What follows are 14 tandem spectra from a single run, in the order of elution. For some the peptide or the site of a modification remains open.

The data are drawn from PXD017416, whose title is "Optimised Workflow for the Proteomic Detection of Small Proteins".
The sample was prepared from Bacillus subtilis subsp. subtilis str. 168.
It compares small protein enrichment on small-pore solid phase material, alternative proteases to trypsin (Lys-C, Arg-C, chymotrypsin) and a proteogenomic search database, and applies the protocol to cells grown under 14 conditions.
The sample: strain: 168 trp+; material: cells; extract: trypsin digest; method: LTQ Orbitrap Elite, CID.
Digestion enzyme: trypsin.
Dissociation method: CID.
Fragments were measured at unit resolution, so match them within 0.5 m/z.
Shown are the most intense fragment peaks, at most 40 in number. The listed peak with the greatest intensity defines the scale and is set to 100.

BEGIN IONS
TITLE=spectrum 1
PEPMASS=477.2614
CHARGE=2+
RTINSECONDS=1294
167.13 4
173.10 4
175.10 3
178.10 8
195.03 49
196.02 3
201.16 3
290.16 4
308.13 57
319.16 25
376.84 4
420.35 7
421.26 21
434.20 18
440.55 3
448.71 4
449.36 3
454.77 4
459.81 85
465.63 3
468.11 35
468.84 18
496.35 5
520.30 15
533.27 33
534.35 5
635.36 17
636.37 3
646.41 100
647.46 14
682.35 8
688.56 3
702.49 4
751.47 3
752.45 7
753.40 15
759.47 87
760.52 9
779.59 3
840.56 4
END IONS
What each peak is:
y1 +R: 175.10
y3 +GS: 319.16
y4 +D: 434.20
y5 +V: 533.27
y6 +L: 646.41
y7 +I: 759.47
y8^2 +H: 448.71
b2 +GH: 195.03
b3 +I: 308.13
b4 +L: 421.26
b5 +V: 520.30
b6 +D: 635.36
b2-17: 178.10
b3-18: 290.16
a2: 167.13
a8: 751.47
p-18^2: 468.11
y5 iso1: 534.35
b6 iso1: 636.37
y6 iso1: 647.46
y7 iso1: 760.52
Likeliest peptide: GHILVDGSR 99%
Modifications: none | Matched intensity: 73% | From protein: Small ribosomal subunit protein uS4 (rpsD, P21466) | Observed mass: 952.508 Da

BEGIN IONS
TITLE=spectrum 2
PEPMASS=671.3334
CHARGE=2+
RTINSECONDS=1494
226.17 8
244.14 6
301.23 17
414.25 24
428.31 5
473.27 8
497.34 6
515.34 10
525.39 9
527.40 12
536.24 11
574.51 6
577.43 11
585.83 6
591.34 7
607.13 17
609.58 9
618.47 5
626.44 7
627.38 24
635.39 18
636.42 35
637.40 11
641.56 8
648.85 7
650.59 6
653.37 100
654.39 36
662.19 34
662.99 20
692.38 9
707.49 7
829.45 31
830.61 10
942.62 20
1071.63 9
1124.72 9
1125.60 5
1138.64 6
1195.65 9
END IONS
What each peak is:
y6: 635.39
y7 +H(+57.02): 829.45
y8 +I: 942.62
y9 +E: 1071.63
y9^2: 536.24
y10^2 +V: 585.83
b6: 707.49
b9^2 +TNA: 497.34
b10 +M: 1124.72
b11 +A: 1195.65
y6-17: 618.47
y9-18^2: 527.40
p-18^2: 662.19
y7 iso1: 830.61
b10 iso1: 1125.60
Likeliest peptide: GNVEIH(+57.02)TNAMAK 60%; alternatively GNVEIHTNAM(+57.02)AK 10%
Positional isomers that this scan does not fully resolve.
Observed mass: 1340.652 Da

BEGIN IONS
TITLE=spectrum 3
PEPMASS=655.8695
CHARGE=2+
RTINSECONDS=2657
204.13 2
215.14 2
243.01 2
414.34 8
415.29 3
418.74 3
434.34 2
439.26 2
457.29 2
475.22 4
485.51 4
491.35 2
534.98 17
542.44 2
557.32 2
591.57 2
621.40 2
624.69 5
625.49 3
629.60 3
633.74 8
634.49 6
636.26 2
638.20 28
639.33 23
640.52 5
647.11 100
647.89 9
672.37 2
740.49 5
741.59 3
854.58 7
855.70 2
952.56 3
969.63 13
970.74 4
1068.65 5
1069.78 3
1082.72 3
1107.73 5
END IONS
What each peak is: nothing assigned
Likeliest peptide: no reliable match
Observed mass: 1309.724 Da

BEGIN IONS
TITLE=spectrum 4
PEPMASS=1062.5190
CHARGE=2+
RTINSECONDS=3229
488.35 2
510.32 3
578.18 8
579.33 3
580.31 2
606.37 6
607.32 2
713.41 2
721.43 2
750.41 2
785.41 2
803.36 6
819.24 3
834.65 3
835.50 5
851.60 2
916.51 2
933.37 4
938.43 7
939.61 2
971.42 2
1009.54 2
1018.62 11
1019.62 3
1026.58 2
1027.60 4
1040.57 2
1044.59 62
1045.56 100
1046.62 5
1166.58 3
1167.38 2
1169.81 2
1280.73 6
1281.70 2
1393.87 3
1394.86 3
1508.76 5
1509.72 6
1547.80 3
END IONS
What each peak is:
y6: 578.18
y8 +GD: 750.41
y9 +T: 851.60
y10 +S: 938.43
y12 +VE: 1166.58
y13 +N: 1280.73
y14 +L: 1393.87
y15 +D: 1508.76
b5: 488.35
b7-18: 713.41
b10-17: 1040.57
y6 iso1: 579.33
y10 iso1: 939.61
y13 iso1: 1281.70
y14 iso1: 1394.86
Likeliest peptide: ASTLDKDLNVESTGDTSAATK 99%
Modifications: none | Matched intensity: 17% | From protein: Large ribosomal subunit protein uL18 (rplR, P46899) | Observed mass: 2123.023 Da

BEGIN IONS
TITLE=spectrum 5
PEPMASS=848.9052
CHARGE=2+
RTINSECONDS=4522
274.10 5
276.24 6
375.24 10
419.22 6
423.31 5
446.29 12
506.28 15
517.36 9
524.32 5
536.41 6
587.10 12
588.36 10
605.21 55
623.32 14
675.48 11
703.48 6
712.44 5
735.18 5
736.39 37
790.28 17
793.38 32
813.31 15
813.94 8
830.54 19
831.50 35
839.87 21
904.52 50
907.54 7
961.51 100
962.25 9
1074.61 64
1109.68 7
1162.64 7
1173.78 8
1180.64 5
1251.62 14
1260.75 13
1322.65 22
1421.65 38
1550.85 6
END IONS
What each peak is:
y2 +EK: 276.24
y3 +V: 375.24
y4 +A: 446.29
y5 +A: 517.36
y6 +A: 588.36
y7 +S: 675.48
y8 +D: 790.28
y10 +GG: 904.52
y11 +G: 961.51
y12 +I: 1074.61
y13 +V: 1173.78
y14 +S: 1260.75
y15^2 +Y: 712.44
b2 +(+57.02)-DT: 274.10
b4 +YS: 524.32
b5 +V: 623.32
b6 +I: 736.39
b7 +G: 793.38
b9 +GG: 907.54
b11 +DS: 1109.68
b12 +A: 1180.64
b13 +A: 1251.62
b14 +A: 1322.65
b15 +V: 1421.65
b16 +E: 1550.85
y15-18^2: 703.48
b3-18: 419.22
b4-18: 506.28
b5-18: 605.21
b12-18: 1162.64
p-18^2: 839.87
Likeliest peptide: (+57.02)-DTYSVIGGGDSAAAVEK 75%
Observed mass: 1695.796 Da

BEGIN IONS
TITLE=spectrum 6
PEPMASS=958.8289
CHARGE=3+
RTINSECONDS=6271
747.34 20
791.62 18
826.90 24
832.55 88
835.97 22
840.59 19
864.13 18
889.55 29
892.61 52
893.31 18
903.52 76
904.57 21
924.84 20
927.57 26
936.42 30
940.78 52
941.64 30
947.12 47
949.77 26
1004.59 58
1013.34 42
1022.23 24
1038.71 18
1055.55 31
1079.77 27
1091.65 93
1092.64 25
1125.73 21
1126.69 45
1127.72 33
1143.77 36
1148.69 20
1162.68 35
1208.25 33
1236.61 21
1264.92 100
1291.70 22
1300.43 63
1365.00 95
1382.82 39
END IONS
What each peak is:
y7: 832.55
y8 +A: 903.52
y9 +T: 1004.59
y10 +S: 1091.65
y11 +A: 1162.68
y13 +GY: 1382.82
b13^2: 747.34
b16^2 +GYA: 892.61
b17^2 +S: 936.42
b19^2 +TA: 1022.23
b20^2 +D: 1079.77
b21^2 +Q: 1143.77
b22^2 +E: 1208.25
b23^2 +L: 1264.92
b24^2 +A: 1300.43
b25^2 +E: 1365.00
y8 iso1: 904.57
y10 iso1: 1092.64
Likeliest peptide: (+57.02)-IISINPANKEEIIGYASTADQELAEK 25%
Observed mass: 2873.465 Da

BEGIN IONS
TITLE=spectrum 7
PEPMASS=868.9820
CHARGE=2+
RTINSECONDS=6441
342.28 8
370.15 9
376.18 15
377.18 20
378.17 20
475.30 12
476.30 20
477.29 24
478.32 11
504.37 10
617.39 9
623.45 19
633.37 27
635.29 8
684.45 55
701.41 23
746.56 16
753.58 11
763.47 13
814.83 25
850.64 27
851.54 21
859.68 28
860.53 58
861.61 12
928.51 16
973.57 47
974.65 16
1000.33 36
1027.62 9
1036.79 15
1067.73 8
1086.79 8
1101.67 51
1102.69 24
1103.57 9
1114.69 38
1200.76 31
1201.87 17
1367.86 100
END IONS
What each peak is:
y6: 701.41
y8 +NL: 928.51
y9 +V: 1027.62
y10 +S: 1114.69
y13 +PGV: 1367.86
b4: 370.15
b7 +PGV: 623.45
b11: 1036.79
a4: 342.28
y13^2 or y6-17: 684.45
Likeliest peptide: GVNVPGVSVNLPGITE(+57.02)K 30%
Observed mass: 1735.949 Da

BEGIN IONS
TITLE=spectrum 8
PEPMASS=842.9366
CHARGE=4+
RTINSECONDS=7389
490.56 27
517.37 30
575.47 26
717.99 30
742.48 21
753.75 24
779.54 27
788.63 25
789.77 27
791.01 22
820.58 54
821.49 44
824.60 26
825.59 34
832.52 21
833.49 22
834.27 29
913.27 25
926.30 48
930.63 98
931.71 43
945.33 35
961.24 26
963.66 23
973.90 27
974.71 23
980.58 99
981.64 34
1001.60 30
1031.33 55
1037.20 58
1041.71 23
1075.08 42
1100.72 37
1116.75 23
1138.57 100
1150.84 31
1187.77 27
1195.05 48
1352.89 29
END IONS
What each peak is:
y4: 490.56
y7 +SNE: 820.58
y8 +C(+57.02): 980.58
y10 +GI: 1150.84
y26^3: 913.27
y30^3: 1041.71
b5: 575.47
b7 +GF: 779.54
b11: 1187.77
b23^2: 1138.57
b24^2 +I: 1195.05
y8 iso1: 981.64
Likeliest peptide: FVSQIGFPVIVR(+0.98)PAYTLGGTGGGIC(+57.02)SNETELK 15%; alternatively FVSQIGFPVIVRPAYTLGGTGGGIC(+57.02)SN(+0.98)ETELK 15%
Positional isomers that this scan does not fully resolve.
Observed mass: 3367.717 Da

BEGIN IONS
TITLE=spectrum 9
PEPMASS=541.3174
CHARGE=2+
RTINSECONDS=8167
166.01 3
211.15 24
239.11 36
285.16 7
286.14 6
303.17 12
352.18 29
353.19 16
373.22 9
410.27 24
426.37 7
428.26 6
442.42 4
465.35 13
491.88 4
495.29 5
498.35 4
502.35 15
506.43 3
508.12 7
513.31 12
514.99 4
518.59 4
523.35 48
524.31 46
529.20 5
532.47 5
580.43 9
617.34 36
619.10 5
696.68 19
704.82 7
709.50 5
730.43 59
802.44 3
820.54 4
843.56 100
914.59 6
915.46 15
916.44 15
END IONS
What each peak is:
y3 +PTR: 373.22
y4 +E: 502.35
y5 +D: 617.34
y6 +L: 730.43
y7 +I: 843.56
b2 +(+26.02)-VL: 239.11
b3 +I: 352.18
b4 +L: 465.35
b5 +D: 580.43
b6 +E: 709.50
a2: 211.15
p-18^2: 532.47
Likeliest peptide: (+26.02)-VLILDEPTR 70%
Observed mass: 1080.620 Da

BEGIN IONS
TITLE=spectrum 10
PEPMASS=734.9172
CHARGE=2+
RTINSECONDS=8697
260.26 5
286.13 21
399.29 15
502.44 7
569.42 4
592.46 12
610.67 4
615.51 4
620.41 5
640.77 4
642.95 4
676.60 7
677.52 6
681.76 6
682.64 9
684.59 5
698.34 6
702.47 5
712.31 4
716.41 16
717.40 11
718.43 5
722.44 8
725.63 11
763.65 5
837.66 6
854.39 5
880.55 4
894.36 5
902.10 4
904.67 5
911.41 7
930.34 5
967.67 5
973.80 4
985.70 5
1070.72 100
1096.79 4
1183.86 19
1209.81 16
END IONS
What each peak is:
y2 +KL: 260.26
y4 +EI: 502.44
y5 +I: 615.51
y9: 973.80
y10 +P: 1070.72
y11 +L: 1183.86
y11^2: 592.46
b2 +(+57.02)-LD: 286.13
b3 +L: 399.29
b8: 854.39
b9 +I: 967.67
b10 +E: 1096.79
b11 +I: 1209.81
b7-17: 722.44
Likeliest peptide: (+57.02)-LDLPSGVDIEIKL 70%
Observed mass: 1467.820 Da

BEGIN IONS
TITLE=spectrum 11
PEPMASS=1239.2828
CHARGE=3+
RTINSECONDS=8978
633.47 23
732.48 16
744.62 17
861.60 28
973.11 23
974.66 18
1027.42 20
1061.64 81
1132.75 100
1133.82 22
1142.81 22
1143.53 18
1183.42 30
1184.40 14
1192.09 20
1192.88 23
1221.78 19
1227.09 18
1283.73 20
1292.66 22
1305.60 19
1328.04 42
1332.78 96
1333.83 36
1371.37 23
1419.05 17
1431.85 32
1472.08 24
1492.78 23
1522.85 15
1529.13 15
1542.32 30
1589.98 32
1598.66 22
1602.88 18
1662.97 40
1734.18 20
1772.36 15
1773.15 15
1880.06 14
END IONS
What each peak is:
y5: 633.47
y6 +V: 732.48
y7 +E: 861.60
y8 +L: 974.66
y9 +S: 1061.64
y10 +A: 1132.75
y12 +SI: 1332.78
y13 +V: 1431.85
y15 +C(+57.02)A: 1662.97
y16 +A: 1734.18
y31^2: 1602.88
b23^2: 1143.53
b24^2 +V: 1192.88
b26^2 +SI: 1292.66
b27^2 +A: 1328.04
b30^2 +SLE: 1492.78
b31^2 +V: 1542.32
b32-18^2: 1589.98
y10 iso1: 1133.82
y12 iso1: 1333.83
Likeliest peptide: EILGVFNPGSHGSTFGGN(+0.98)PLAC(+57.02)AVSIASLEVLEDEK 45%; alternatively EILGVFN(+0.98)PGSHGSTFGGNPLAC(+57.02)AVSIASLEVLEDEK 20%
Positional isomers that this scan does not fully resolve.
Observed mass: 3714.827 Da

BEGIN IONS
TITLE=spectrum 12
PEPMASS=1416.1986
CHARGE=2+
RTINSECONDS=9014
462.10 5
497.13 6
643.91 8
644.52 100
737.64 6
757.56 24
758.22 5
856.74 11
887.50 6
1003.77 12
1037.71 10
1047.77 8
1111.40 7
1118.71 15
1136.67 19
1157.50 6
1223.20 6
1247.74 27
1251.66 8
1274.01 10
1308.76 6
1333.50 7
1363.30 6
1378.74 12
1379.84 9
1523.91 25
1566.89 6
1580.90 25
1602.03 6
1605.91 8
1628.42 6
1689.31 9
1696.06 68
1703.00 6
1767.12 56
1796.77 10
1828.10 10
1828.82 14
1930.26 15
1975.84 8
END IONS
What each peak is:
y6: 644.52
y7 +I: 757.56
y8 +V: 856.74
y9 +F: 1003.77
y11 +DE: 1247.74
y13 +IY: 1523.91
y14 +G: 1580.90
y15 +N(+0.98): 1696.06
y16 +A: 1767.12
y17 +Y: 1930.26
y22^2: 1223.20
b11: 1136.67
b12 +N(+0.98): 1251.66
b13 +G: 1308.76
b17: 1828.82
b18 +F: 1975.84
b10-18: 1047.77
b11-18: 1118.71
b15-18: 1566.89
a10: 1037.71
Likeliest peptide: SALDVVDDSYAN(+0.98)GIYDEFVIPSVITK 90%
Modifications: deamidation on N12 | Matched intensity: 76% | From protein: 2,3-bisphosphoglycerate-independent phosphoglycerate mutase (gpmI, P39773) | Observed mass: 2830.383 Da

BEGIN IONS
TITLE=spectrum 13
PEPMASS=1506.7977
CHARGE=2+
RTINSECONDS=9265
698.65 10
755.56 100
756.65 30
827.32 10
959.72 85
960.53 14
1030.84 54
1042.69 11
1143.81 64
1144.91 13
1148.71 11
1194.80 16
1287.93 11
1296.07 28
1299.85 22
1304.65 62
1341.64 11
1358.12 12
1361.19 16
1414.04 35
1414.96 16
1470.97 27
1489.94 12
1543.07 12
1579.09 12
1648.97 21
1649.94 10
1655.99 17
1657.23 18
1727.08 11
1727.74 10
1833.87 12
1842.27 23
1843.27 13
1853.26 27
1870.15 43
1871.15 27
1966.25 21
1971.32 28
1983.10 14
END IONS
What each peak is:
y6: 755.56
y8 +GF: 959.72
y9 +A: 1030.84
y10 +L: 1143.81
y12 +GV: 1299.85
y13 +N: 1414.04
y14 +E: 1543.07
y15 +L: 1655.99
y16 +A: 1727.08
y17 +D: 1842.27
y18 +E: 1971.32
y25^2: 1304.65
y26^2 +I: 1361.19
b10: 1042.69
b14: 1470.97
b18: 1870.15
b19 +L: 1983.10
b19-17: 1966.25
y6 iso1: 756.65
y8 iso1: 960.53
y10 iso1: 1144.91
y13 iso1: 1414.96
y17 iso1: 1843.27
b18 iso1: 1871.15
Likeliest peptide: EYIPAVQAGLEDALENGVLAGFPLID(+57.02)IK 35%
Observed mass: 3011.581 Da

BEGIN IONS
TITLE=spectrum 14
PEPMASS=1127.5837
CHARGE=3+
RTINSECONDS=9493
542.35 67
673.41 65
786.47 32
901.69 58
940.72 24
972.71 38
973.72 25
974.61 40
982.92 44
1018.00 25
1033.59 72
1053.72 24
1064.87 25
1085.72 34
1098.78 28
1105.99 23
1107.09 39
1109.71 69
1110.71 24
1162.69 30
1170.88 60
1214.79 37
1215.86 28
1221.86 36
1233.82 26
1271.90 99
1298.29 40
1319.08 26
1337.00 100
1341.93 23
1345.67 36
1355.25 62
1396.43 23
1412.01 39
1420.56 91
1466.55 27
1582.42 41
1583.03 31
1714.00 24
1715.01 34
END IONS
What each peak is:
y6: 673.41
y10: 1033.59
y11 +E: 1162.69
y12 +A: 1233.82
y27^2: 1337.00
b11: 1221.86
b18^2: 982.92
b19^2 +A: 1018.00
b30^2: 1582.42
b8-18: 974.61
b26-18^2: 1345.67
Likeliest peptide: (+57.02)-IYLDFPSVGATENLIMAAALAEGTTTLENVAK 40%
Observed mass: 3379.729 Da